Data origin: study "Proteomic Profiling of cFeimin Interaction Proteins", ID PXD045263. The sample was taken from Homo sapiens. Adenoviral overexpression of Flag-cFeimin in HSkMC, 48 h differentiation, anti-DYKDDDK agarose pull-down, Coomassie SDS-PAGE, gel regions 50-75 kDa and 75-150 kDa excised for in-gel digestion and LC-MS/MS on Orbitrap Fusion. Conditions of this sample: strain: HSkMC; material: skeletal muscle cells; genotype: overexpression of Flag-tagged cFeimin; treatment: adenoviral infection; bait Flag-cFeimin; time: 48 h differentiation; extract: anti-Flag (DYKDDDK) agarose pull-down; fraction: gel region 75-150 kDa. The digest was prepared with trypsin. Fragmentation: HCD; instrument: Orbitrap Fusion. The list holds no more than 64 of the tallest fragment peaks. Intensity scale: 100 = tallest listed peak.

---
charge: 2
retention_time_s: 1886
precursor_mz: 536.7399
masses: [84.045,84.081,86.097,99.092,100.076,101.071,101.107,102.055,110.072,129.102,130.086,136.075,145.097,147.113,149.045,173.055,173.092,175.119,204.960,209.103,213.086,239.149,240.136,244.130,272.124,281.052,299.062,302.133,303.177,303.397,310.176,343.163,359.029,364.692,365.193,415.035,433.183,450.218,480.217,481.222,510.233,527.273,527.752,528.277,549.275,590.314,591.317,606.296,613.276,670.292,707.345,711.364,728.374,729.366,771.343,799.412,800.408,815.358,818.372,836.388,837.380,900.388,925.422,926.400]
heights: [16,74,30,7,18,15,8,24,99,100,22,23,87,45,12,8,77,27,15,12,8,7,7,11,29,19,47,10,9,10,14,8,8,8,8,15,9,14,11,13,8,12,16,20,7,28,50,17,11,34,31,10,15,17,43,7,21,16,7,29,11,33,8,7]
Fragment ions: y1 +R = 175.12, y2 +Q = 303.18, y4 +YM(+15.99) = 613.28, y5 +G = 670.29, y6 +T = 771.34, y7 +E = 900.39, b2 +TA = 173.09, b3 +E = 302.13, y3-NH3 = 433.18, y4-CH4SO = 549.28, y5-CH4SO = 606.30, y6-CH4SO = 707.35, y7-CH4SO = 836.39, a2 = 145.10, Imm-E-H2O = 84.05, Imm-Q = 101.07, Imm-E = 102.06, Imm-Y = 136.08
Peptide call: TAETGYM(+15.99)QR
Estimated probability: 0.99
Modifications: oxidation on M7 | Chemical formula: C43H69N13O17S | Theoretical neutral mass: 1071.4655 Da | Precursor error: -0.2 ppm | Backbone bonds with an ion: 6 of 8 | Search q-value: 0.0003 | Observed mass: 1071.465 Da | Residues the ladder does not order: T1-A2, Y6-M7